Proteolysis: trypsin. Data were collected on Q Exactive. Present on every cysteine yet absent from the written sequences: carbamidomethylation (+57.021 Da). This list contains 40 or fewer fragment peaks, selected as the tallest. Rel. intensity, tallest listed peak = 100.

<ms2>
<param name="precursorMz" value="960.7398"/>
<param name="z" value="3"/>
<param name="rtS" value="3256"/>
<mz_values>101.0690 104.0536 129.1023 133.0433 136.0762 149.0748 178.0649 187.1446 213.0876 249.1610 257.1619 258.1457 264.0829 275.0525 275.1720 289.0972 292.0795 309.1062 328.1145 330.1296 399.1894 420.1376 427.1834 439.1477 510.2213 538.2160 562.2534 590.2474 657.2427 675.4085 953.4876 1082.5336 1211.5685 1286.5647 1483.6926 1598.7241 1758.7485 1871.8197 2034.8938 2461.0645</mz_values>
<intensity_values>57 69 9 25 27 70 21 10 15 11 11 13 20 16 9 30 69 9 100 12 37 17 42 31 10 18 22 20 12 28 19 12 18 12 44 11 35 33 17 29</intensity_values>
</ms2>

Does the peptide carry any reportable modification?
Nope.

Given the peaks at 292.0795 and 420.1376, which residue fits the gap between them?
A residue mass of 128.0586, that of glutamine (Q), matches the observed gap of 128.0581.

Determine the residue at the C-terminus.
Lysine, written K.

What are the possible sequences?
MCQPDDVYLCDGSQEEYDRLMQK, confident

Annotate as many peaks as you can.
immonium M 104.0536
y1-18 129.1023
immonium C(cam) 133.0433
immonium Y 136.0762
internal-PD 213.0876
y2-18 257.1619
y2-17 258.1457
a2 264.0829
y2 275.1720
internal-CQ 289.0972
b2 292.0795
internal-PDD 328.1145
internal-DDV 330.1296
b3 420.1376
internal-PDDV 427.1834
internal-PDDVY 590.2474
y7 953.4876
y8 1082.5336
y9 1211.5685
y21-17^2 1286.5647
y12 1483.6926
y13 1598.7241
y14 1758.7485
y15 1871.8197
y16 2034.8938
y20 2461.0645

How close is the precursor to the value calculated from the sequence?
The theoretical m/z is 960.7363, which gives an error of +3.6 ppm.

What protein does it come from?
Phosphoenolpyruvate carboxykinase [GTP] (pckG, A0A0B7H049, Treponema phagedenis), residues 21 to 43.